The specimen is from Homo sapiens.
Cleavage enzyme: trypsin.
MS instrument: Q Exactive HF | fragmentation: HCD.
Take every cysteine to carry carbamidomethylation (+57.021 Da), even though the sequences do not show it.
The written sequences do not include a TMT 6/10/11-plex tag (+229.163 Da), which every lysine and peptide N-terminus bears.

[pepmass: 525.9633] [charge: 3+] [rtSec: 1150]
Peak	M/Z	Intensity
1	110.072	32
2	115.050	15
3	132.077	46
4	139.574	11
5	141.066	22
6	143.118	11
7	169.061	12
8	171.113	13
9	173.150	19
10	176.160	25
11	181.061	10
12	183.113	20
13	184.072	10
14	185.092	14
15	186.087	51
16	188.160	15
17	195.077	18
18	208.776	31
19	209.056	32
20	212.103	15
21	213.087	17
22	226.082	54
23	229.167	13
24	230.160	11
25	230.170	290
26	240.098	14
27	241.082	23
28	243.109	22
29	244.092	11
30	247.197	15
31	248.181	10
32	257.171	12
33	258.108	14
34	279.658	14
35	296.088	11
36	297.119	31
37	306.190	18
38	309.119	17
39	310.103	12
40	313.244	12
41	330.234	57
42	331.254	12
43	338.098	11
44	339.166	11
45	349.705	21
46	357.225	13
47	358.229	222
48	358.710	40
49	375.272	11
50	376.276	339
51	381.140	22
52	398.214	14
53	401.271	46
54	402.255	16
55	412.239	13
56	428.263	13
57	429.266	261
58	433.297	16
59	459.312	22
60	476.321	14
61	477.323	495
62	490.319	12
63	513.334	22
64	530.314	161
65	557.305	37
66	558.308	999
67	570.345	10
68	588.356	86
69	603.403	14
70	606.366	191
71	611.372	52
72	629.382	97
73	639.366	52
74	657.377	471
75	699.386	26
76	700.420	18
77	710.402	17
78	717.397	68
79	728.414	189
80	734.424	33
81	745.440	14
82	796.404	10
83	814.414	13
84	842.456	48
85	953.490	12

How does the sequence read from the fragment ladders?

For the precursor at m/z 525.9633 in charge state 3+, the neutral mass is 1574.868 Da.

y series, reading in from the C-terminus, initial value water plus a proton (19.018):
y1 376.276: +357.258 = K(+229.16)
y2 477.323: +101.047 = T
y3 606.366: +129.043 = E
y4 734.424: +128.058 = Q
From the end of the y ladder to the whole peptide (MH+): 841.45 = an open gap

b ladder from the N-terminus, baseline proton = 1.007:
b1 358.229: +357.222 = Q with the terminal +229.16
b2 429.266: +71.037 = A
b3 558.308: +129.042 = E
b4 657.377: +99.069 = V
b5 728.414: +71.037 = A
b6 842.456: +114.042 = N

The peptide comes out as QAEVANQETK, calculated mass 1574.867 Da.

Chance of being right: 0.99
Fragment assignments:
  376.276 y1
  477.323 y2
  606.366 y3
  734.424 y4
  358.229 b1
  429.266 b2
  558.308 b3
  657.377 b4
  728.414 b5
  842.456 b6
  459.312 y2-H2O
  230.160 y2-H2O++
  588.356 y3-H2O
  717.397 y4-NH3
  358.710 y4-H2O++
  412.239 b2-NH3
  639.366 b4-H2O
  710.402 b5-H2O
  953.490 b7-NH3
  330.234 a1
  401.271 a2
  530.314 a3
  629.382 a4
  700.420 a5
  143.118 VA-CO internal
  171.113 VA internal
  186.087 AN internal
  240.098 QE-H2O internal
  243.109 NQ internal
  258.108 QE internal
  230.170 tag ion